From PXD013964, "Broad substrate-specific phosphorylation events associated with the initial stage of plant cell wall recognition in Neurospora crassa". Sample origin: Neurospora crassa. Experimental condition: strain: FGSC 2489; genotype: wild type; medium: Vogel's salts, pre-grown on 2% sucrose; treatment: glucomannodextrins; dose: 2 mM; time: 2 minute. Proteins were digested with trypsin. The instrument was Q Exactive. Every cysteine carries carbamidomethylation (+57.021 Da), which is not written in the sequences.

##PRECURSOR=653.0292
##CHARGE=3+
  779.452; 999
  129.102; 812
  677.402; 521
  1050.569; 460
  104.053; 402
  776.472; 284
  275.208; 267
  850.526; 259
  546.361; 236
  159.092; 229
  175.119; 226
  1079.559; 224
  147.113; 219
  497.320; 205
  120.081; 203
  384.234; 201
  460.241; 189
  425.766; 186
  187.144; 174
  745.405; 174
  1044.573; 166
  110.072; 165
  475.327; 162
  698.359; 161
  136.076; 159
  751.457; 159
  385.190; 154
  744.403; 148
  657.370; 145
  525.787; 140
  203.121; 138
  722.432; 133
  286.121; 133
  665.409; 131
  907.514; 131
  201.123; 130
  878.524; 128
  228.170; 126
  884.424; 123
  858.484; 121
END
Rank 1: LNRLPAGGVGDMVMATVKK
ID confidence: confident, 99%
Modifications: none
Chemical formula: C84H149N25O24S2
Monoisotopic mass: 1956.0649 Da
Precursor mass error: +0.5 ppm
Bond coverage: 13 of 18
Source protein: 60S ribosomal protein L23 (NCU02905, Q7SHJ9)
Measured neutral mass: 1956.066 Da
Stretches of unproven order: L1-R3, P5-A6, G10-D11, T16-V17
Peak labels:
* 147.113 = y1 +K
* 275.208 = y2 +K
* 475.327 = y4 +TV
* 546.361 = y5 +A
* 677.402 = y6 +M
* 776.472 = y7 +V
* 907.514 = y8 +M
* 1079.559 = y10 +GD
* 384.234 = b3 +LNR
* 497.320 = b4 +L
* 665.409 = b6 +PA
* 722.432 = b7 +G
* 779.452 = b8 +G
* 878.524 = b9 +V
* 1050.569 = b11 +GD
* 525.787 = b11 2+
* 129.102 = y1-H2O
* 751.457 = a8
* 850.526 = a9
* 201.123 = int TV
* 228.170 = int VK
* 104.053 = immonium M